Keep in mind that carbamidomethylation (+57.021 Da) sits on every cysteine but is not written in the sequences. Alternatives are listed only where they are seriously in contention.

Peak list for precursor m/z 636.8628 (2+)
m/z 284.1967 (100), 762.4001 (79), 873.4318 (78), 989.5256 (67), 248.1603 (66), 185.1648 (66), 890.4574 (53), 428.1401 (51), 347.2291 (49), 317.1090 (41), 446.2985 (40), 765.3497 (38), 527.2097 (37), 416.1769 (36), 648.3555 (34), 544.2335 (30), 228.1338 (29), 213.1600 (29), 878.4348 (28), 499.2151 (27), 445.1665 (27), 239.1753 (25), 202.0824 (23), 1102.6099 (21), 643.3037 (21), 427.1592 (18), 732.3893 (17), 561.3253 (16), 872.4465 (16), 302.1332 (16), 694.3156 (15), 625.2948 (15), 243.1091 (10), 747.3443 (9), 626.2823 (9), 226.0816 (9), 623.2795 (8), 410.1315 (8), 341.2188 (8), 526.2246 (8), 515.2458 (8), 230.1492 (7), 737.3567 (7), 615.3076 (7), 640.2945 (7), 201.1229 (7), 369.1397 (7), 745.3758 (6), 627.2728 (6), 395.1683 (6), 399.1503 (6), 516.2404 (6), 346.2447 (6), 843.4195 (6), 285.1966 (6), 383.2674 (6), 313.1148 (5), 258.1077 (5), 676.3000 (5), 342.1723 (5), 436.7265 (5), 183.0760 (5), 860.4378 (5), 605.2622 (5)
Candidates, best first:
1. AVIVQNSDVVTK - high, 99%
Modified residues: none
Formula: C55H97N15O19
Calculated mass: 1271.7085 Da
Mass error: +2.0 ppm
Order not shown by the fragments: A1-V2, T11-K12
Interpreted peaks:
- 248.1603: y2
- 347.2291: y3
- 446.2985: y4
- 561.3253: y5
- 648.3555: y6
- 762.4001: y7
- 890.4574: y8
- 989.5256: y9
- 1102.6099: y10
- 284.1967: b3
- 383.2674: b4
- 230.1492: y2-H2O
- 745.3758: y7-NH3
- 872.4465: y8-H2O
- 873.4318: y8-NH3
- 436.7265: y8-H2O 2+
- 185.1648: int VI-CO
- 201.1229: int VT
- 202.0824: int NS
- 213.1600: int VI
- 228.1338: int VQ
- 243.1091: int QN
- 302.1332: int SDV
- 317.1090: int NSD
- 341.2188: int IVQ
- 416.1769: int NSDV
- 445.1665: int QNSD
Another precursor seems to contribute: EAVAHDAAIVAQGEAEAKK, charge 3, m/z 636.67; its peaks: y3 346.2447, b6 623.2795, b7 694.3156, y7 732.3893, b8 765.3497, b9 878.4348

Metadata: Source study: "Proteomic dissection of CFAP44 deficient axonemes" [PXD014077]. organism=Leishmania mexicana MHOM/GT/2001/U1103. Sample details: strain: MHOM/GT/2001/U1103 Cas9 T7; material: flagellar skeletons (axonemes) of promastigotes; genotype: parental (Cas9 T7); extract: detergent- and salt-insoluble flagellar skeleton fraction. The sample was digested using trypsin. Instrument used: Q Exactive. Fragmentation used: HCD.